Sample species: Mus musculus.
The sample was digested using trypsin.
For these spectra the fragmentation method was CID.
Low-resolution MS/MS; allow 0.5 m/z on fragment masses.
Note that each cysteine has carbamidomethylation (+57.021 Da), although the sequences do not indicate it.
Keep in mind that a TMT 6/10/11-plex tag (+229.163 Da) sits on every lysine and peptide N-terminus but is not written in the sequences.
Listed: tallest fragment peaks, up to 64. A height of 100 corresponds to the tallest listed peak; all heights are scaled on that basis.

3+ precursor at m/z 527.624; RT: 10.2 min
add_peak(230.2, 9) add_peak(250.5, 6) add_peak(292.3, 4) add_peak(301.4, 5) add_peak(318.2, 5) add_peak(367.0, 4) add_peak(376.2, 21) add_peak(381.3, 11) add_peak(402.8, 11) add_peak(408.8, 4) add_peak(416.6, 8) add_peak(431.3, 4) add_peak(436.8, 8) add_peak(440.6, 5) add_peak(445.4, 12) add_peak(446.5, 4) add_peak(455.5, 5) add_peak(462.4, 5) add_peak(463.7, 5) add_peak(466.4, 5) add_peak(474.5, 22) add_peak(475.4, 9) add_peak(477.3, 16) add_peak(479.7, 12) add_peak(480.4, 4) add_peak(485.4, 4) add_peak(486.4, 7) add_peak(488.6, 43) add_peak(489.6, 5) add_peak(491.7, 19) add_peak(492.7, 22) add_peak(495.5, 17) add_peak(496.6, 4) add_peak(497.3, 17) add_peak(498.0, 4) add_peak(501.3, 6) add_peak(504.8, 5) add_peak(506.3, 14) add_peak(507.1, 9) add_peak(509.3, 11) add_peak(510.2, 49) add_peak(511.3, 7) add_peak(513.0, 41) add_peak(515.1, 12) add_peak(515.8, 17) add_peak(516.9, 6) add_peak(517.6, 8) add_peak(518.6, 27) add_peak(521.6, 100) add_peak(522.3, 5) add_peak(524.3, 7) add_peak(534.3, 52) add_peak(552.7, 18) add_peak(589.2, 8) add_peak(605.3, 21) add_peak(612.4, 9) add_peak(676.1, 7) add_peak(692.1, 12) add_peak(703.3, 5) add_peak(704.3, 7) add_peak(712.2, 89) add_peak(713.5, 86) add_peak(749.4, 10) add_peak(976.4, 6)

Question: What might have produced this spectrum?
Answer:
- RNTCAGSAGTK (99%)

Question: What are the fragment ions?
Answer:
* 250.5 = b2++
* 376.2 = y1
* 381.3 = b4++
* 416.6 = b5++
* 445.4 = b6++
* 477.3 = y2
* 479.7 = b7-H2O++
* 488.6 = b7++
* 515.1 = b8-H2O++
* 521.6 = p-H2O+++
* 524.3 = b8++
* 534.3 = y3
* 552.7 = b9++
* 589.2 = y10-H2O++
* 605.3 = y4
* 749.4 = y6
* 976.4 = b7

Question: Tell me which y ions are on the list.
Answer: y1, y2, y3, y4 and y6.

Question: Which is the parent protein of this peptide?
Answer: Ubiquitin carboxyl-terminal hydrolase 29 (Usp29, Q9ES63), residues 404 to 414.

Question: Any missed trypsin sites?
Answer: The peptide has 1, after R1.